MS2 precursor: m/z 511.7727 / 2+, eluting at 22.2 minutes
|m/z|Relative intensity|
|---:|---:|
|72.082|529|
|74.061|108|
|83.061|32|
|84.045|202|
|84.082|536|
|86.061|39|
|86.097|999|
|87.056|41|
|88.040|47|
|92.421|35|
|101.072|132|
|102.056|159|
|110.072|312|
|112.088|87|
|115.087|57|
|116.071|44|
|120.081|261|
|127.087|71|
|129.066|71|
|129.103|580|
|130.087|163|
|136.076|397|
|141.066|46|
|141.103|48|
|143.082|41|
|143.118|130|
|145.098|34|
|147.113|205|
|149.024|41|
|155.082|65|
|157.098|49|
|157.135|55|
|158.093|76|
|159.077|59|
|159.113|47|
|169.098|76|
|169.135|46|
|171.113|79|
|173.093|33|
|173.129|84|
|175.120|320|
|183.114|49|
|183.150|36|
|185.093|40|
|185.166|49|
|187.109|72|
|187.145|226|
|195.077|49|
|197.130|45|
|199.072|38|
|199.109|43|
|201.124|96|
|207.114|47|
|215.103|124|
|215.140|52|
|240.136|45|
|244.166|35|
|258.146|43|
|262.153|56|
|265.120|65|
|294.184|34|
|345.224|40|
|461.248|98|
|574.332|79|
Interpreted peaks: immonium V at 72.082; immonium Q-NH3 at 84.045; immonium L/I at 86.097; immonium D at 88.040; immonium Q at 101.072; immonium R-NH3 at 112.088; immonium Y at 136.076; y1-NH3 at 158.093; y1 at 175.120; a2 at 187.109; b2 at 215.103; a3 at 258.146; y2 at 262.153; y4 at 461.248; y5 at 574.332
Proposed sequence: VDAYLAQSR
Estimated probability: 98%
PTMs: none
Molecular formula: C44H71N13O15
Precursor mass error: +11.3 ppm
Backbone bonds with an ion: 5 of 8
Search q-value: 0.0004
Order not fixed by the main ion series: V1-D2, A3-Y4, A6-Q7

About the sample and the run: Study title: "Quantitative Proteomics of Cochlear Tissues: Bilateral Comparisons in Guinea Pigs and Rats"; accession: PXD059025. Organisms in this study: Rattus norvegicus and Cavia porcellus. The sample: run type: fraction series; material: cochlea (whole tissue); health: healthy; extract: SDS-PAGE in-gel trypsin digest; fraction: gel slice 3. Peptides were generated by digestion with trypsin. MS instrument: Q Exactive | fragmentation: HCD.